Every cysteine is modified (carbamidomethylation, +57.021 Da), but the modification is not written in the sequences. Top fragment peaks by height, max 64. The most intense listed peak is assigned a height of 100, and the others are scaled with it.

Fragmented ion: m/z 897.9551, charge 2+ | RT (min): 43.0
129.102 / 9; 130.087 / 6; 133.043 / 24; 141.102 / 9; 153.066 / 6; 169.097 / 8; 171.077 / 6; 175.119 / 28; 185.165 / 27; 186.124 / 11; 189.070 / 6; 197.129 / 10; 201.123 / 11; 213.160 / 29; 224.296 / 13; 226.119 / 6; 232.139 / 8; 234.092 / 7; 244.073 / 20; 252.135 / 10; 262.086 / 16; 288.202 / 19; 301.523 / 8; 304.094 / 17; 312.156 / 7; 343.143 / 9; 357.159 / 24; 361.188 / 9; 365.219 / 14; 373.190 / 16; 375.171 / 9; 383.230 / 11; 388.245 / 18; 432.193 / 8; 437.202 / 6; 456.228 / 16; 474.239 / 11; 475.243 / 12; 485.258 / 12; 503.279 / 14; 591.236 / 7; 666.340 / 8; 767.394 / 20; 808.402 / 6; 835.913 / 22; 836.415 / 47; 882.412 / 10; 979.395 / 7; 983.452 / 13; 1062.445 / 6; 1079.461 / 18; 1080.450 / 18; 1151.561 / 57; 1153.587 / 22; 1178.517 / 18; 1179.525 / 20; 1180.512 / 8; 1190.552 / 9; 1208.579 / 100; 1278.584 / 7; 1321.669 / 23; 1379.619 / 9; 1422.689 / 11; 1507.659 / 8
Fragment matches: 503.279 (y4), 666.340 (y5 +Y), 767.394 (y6 +T), 882.412 (y7 +D), 983.452 (y8 +T), 1151.561 (y10 +PA), 1208.579 (y11 +G), 1321.669 (y12 +L), 1422.689 (y13 +T), 213.160 (b2 +IV), 373.190 (b3 +C), 474.239 (b4 +T), 129.102 (y1-H2O), 130.087 (y1-NH3), 1190.552 (y11-H2O), 456.228 (b4-H2O), 185.165 (a2), 226.119 (GPA internal), 357.159 (CTL-H2O internal), 375.171 (CTL internal), 432.193 (CTLG internal), 133.043 (Imm-C(cam))
ID: IVCTLGPATDTYDQIK [0.99]
PTMs: only the fixed ones; Formula: C78H127N19O27S; Error: +4.8 ppm; Explained intensity: 46%; Protein: Pyruvate kinase (pyk, A0ABY6I6S0); Organism: Streptomyces peucetius; Neutral mass: 1793.896 Da; Order taken from the database: I1-V2, P7-A8, D13-K16

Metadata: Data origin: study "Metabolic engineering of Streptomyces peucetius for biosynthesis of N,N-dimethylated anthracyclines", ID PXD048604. Material from Streptomyces peucetius subsp. caesius was analysed. Protease: trypsin. Peptides were fragmented with HCD and the spectra were recorded on Q Exactive HF.